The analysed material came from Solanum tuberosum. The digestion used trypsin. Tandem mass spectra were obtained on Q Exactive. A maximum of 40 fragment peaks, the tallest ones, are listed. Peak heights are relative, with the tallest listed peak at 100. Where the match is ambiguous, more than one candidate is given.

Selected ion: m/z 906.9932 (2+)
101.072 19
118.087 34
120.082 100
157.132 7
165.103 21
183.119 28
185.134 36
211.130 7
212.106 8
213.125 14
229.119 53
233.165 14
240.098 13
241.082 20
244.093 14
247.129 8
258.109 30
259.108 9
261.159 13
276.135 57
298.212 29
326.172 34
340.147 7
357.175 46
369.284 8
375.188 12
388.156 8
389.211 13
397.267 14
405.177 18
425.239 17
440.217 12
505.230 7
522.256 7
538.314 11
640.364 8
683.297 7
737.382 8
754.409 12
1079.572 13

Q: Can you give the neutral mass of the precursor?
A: Mass (neutral) 1811.972 Da, computed as (m/z − 1.00728) × 2.

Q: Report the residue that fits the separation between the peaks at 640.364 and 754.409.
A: For a gap of 114.045, the match is asparagine (N), with residue mass 114.043.

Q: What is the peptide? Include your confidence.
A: LALVNENPLDVLFQEV
Confidence: 99%

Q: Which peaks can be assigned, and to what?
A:
immonium Q	101.072
y1	118.087
immonium F	120.082
a2	157.132
y2-18	229.119
internal-LF-28	233.165
internal-QE-18	240.098
internal-NE	244.093
y2	247.129
internal-QE	258.109
internal-LF	261.159
internal-FQ	276.135
b3	298.212
internal-PLD	326.172
y3-18	357.175
y3	375.188
internal-FQE	405.177
internal-PLDV	425.239
y4-17	505.230
y4	522.256
b6	640.364
b7-17	737.382
b7	754.409
b10	1079.572

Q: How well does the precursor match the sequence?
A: The theoretical value, m/z 906.9907, yields a relative error of +2.7 ppm.

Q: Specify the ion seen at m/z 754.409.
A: m/z 754.409 is assigned as b7, that is, the first 7 residues (LALVNEN), charge 1+.